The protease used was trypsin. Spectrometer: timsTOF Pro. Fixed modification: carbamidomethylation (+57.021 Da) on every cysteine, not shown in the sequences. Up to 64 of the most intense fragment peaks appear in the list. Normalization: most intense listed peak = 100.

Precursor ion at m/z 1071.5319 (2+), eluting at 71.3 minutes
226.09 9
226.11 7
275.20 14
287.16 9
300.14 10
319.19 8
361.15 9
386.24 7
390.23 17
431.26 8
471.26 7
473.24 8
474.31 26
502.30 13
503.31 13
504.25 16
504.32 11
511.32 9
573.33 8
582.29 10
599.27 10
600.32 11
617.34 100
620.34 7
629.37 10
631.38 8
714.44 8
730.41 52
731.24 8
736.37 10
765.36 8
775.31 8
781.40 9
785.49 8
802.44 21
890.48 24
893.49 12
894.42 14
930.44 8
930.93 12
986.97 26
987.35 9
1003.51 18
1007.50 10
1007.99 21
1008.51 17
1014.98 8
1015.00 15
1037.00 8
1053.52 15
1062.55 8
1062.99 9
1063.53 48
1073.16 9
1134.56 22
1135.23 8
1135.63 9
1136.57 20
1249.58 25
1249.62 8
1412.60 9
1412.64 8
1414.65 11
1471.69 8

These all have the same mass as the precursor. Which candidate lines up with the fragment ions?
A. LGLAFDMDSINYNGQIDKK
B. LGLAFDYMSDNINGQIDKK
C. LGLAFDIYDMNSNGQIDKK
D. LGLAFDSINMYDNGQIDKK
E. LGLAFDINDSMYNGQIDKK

C; LGLAFDIYDMNSNGQIDKK. The b and y ions that match come to 10 for A, 9 for B, 16 for C, 10 for D and 11 for E.

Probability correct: 0.99
Ions assigned:
617.34: b6
730.41: b7
474.31: a5
1249.58: y11
1134.56: y10
802.44: y7
1003.51: y9
390.23: y3
1008.51: b9
275.20: y2
894.42: y15++
503.31: y4
502.30: b5
893.49: b8
631.38: y5
1412.64: y12
1014.98: y18++